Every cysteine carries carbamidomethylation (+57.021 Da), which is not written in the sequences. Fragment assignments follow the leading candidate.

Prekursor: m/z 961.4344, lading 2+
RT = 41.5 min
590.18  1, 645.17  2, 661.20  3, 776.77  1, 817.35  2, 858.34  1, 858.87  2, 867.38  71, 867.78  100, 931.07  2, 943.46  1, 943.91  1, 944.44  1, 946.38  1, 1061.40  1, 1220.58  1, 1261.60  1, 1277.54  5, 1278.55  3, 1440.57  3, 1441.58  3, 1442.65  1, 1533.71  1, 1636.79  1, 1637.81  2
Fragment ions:
y6	590.18
y7	661.20
y9	817.35
y13	1277.54
y14	1440.57
y17^2	867.78
b12	1261.60
y13 iso1	1278.55
y14 iso1	1441.58
Rank 1: TSPPVYSEDEGVADEAAGK 0.99
PTMs: none
Elemental formula: C81H124N20O34
Monoisotopic mass: 1920.8589 Da
Error: -2.4 ppm
Explained intensity: 57%
Backbone bonds with an ion: 6 of 18
Protein match: IclR family transcriptional regulator (HLI17_01620, A0A7Y2W3G9)
Neutral mass: 1920.854 Da

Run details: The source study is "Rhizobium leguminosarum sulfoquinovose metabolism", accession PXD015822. The analysed material came from Rhizobium cf. leguminosarum. The sample: material: whole cell lysate; treatment: sulfoquinovose. Peptides were produced with trypsin as the protease. Which instrument and fragmentation? LTQ Orbitrap Elite and CID. Fragment m/z values are accurate only to about 0.5.